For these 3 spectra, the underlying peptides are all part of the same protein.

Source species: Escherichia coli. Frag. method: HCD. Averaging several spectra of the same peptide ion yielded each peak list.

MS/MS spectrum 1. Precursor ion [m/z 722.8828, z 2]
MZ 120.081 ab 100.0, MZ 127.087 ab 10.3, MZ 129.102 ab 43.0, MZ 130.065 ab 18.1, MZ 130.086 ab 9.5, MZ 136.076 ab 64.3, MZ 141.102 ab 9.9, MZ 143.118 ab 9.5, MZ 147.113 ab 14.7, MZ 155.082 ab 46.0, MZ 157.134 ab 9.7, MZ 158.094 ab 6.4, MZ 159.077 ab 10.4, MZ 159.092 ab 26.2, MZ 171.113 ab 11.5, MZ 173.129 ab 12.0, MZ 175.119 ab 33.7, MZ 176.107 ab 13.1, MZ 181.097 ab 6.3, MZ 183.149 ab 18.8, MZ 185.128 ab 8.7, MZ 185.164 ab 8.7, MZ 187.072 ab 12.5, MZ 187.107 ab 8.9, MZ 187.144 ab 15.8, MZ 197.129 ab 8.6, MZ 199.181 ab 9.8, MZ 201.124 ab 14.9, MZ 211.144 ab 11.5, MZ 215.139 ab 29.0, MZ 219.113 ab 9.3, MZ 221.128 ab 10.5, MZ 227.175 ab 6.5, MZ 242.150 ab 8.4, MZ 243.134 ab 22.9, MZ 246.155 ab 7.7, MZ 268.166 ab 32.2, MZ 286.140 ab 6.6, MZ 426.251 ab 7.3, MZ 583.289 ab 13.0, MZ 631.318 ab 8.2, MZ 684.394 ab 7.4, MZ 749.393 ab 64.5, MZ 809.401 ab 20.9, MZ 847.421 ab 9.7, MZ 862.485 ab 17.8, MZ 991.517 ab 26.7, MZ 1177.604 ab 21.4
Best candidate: PGLWELPFGTTAR, 0.99
Peak annotations:
mz,ion
120.081,Imm-F
127.087,a2
143.118,internal GL-CO
155.082,b2
158.094,y1-NH3
159.077,internal GT
159.092,Imm-W
171.113,internal GL
175.119,y1
183.149,internal LP-CO
211.144,internal LP
215.139,internal EL-CO
243.134,internal EL
246.155,y2
268.166,b3
583.289,b5
749.393,y7
862.485,y8
991.517,y9
1177.604,y10

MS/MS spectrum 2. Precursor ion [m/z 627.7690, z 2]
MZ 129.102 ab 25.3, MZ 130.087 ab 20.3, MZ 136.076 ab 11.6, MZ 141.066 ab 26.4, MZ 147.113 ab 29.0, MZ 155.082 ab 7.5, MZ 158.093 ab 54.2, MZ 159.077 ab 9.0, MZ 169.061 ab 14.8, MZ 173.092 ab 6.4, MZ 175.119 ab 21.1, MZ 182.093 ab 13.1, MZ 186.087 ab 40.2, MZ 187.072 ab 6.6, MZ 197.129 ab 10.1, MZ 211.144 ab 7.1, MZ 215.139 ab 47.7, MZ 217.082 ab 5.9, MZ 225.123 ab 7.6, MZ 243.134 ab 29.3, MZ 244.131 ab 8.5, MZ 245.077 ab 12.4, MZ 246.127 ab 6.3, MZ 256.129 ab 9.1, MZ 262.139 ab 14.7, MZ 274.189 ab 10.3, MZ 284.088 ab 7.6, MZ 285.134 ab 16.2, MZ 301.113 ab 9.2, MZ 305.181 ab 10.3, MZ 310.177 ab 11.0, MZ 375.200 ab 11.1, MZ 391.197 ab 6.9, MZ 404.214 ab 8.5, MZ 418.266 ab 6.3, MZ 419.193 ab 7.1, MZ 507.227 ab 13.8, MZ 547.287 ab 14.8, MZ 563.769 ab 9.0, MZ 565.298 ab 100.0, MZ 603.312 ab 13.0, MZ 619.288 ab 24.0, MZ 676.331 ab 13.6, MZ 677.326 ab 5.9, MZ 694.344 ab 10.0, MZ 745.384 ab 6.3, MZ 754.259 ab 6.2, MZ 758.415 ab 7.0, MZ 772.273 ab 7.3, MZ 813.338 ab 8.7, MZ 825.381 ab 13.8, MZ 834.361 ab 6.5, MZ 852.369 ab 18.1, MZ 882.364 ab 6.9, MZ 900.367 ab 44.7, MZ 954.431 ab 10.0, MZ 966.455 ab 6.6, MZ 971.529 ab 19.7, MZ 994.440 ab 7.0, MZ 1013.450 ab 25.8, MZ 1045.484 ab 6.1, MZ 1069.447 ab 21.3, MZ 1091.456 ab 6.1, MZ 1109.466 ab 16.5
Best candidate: NADEMEPGTYK, 0.99
Peak annotations:
mz,ion
129.102,y1-H2O
130.087,y1-NH3
136.076,Imm-Y
147.113,y1
158.093,a2
169.061,b2-NH3
186.087,b2
256.129,internal PGT
284.088,b3-NH3
301.113,b3
310.177,y2
419.193,internal PGTY
547.287,y5-H2O
565.298,y5
676.331,y6-H2O
677.326,y6-H2O iso1
694.344,y6
825.381,y7
954.431,y8
1069.447,y9

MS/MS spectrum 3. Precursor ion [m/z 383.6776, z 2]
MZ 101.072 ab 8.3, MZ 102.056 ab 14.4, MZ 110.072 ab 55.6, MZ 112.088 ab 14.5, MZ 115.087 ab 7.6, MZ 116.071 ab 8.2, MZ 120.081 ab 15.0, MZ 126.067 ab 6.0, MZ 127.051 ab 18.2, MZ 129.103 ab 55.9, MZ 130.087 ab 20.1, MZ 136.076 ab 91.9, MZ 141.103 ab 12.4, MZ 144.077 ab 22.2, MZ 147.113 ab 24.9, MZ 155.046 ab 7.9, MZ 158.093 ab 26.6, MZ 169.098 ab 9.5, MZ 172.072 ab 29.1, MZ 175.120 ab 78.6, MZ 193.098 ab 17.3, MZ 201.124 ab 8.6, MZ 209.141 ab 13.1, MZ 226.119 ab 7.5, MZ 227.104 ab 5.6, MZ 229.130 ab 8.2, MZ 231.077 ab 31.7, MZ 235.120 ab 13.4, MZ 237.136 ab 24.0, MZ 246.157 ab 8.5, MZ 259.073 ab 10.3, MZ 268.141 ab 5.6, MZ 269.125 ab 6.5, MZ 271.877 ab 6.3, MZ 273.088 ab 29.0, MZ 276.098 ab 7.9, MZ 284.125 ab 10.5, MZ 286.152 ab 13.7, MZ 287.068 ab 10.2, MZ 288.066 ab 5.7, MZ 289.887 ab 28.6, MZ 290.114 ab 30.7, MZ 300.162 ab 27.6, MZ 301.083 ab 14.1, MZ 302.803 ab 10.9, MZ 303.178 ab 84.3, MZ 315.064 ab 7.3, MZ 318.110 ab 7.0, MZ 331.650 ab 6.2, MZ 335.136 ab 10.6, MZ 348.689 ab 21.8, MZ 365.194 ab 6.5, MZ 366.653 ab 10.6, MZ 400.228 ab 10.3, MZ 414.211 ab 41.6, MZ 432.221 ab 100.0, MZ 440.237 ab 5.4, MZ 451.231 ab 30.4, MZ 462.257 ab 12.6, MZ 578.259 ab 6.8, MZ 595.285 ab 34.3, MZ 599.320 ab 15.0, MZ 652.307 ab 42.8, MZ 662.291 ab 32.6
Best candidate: NGYEGAR, 0.99
Peak annotations:
mz,ion
102.056,Imm-E
112.088,Imm-R-NH3
136.076,Imm-Y
144.077,a2
155.046,b2-NH3
158.093,y1-NH3
172.072,b2
175.120,y1
229.130,y2-NH3
246.157,y2
286.152,y3-NH3
303.178,y3
318.110,b3-NH3
335.136,b3
414.211,y4-H2O
432.221,y4
578.259,y5-NH3
595.285,y5
652.307,y6

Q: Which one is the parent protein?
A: NADH-quinone oxidoreductase subunit F (nuoF, P31979).

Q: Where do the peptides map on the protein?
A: NGYEGAR (33-39), NADEMEPGTYK (90-100), PGLWELPFGTTAR (259-271).

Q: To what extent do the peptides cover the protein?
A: The protein has 445 residues and they cover 31 of them (7%).